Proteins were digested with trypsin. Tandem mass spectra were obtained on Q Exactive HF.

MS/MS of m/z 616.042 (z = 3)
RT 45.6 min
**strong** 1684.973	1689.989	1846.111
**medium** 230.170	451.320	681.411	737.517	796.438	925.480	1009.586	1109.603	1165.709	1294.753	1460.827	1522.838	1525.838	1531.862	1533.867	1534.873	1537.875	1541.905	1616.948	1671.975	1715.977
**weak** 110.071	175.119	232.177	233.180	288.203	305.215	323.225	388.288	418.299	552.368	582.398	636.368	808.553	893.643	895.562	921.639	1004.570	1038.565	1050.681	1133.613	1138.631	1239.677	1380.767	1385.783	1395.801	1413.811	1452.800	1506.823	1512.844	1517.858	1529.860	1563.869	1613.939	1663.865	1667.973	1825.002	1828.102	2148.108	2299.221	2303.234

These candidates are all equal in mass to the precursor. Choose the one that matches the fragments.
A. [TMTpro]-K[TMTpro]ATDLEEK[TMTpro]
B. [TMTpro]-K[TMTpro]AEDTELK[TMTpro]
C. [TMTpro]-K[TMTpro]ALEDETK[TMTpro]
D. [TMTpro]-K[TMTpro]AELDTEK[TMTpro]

C
b and y ions matched to peaks: 6 for A, 6 for B, 14 for C and 10 for D.

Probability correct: 99%
Fragment matches: y1 at 451.32, y2 at 552.37, y3 at 681.41, y4 at 796.44, y5 at 925.48, y6 at 1038.57, y7 at 1109.60, b1 at 737.52, b2 at 808.55, b3 at 921.64, b4 at 1050.68, b5 at 1165.71, b6 at 1294.75, b7 at 1395.80, a3 at 893.64, p at 1846.11, cleaved tag at 305.22